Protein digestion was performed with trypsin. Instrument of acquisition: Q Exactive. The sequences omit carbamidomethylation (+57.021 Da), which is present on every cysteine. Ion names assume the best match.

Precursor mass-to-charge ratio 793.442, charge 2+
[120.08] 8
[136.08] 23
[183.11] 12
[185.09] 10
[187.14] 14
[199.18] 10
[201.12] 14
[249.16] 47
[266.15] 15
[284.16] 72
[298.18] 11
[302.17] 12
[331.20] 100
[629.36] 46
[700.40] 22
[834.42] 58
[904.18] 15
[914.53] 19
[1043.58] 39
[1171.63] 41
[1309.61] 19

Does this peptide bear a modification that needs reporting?
No modifications to list.

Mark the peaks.
b2-H2O 183.11, PS internal 185.09, b2 201.12, b3-H2O 284.16, b3 302.17, y3 331.20, y6 629.36, y7 700.40, y9 914.53, y11 1171.63

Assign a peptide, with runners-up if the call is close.
VTTLQETLAAQVPSK
Probability: 99%